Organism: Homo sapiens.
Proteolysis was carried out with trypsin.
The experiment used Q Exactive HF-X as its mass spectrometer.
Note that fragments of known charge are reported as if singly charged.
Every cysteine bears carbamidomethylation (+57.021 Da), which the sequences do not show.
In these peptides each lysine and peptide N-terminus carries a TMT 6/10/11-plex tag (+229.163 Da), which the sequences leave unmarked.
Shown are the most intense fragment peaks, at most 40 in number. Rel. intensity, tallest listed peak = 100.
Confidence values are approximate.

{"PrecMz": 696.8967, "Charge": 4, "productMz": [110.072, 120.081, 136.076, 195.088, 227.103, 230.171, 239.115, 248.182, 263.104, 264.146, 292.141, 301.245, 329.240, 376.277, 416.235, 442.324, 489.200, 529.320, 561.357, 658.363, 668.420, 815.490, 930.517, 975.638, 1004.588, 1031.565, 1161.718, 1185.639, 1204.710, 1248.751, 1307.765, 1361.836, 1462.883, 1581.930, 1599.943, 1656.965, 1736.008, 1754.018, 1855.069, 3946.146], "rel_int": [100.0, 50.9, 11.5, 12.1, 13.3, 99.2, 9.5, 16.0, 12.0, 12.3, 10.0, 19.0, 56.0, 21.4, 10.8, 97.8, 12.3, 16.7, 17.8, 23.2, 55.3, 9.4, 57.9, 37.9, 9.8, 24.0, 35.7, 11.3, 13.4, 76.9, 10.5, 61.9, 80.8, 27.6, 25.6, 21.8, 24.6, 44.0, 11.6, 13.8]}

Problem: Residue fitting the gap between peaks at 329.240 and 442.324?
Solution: The spacing of 113.084 matches leucine or isoleucine (L/I), whose residue mass is 113.084.

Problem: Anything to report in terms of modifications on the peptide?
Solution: The answer is no.

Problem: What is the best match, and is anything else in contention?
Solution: VLPEFDTPGHTLSWGKGQK - 0.99

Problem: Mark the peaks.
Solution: 110.07 imm. H, 230.17 whole tag, 442.32 b2, 1462.88 y9, 1248.75 y7, 1361.84 y8, 930.52 b6, 329.24 b1, 668.42 b4, 120.08 imm. F, 1754.02 y12, 975.64 y5, 1161.72 y6, 1581.93 y10-H2O, 1599.94 y10, 1736.01 y12-H2O, 1031.57 b7, 1656.97 y11, 376.28 y1, 301.25 a1, 561.36 y3, 227.10 internal PE, 489.20 internal PEFD, 195.09 internal GH, 263.10 internal FD, 1855.07 y13, 1185.64 b9, 292.14 internal PGH, 239.12 internal HT, 815.49 b5

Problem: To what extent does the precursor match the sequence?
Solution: By calculation the m/z is 696.8967, which means an error of -0.1 ppm.

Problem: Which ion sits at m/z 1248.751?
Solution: Peak m/z 1248.751 -> y7: the last 7 residues (SWGKGQK), charge 1+.

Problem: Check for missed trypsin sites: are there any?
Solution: 1, on the C-terminal side of K16.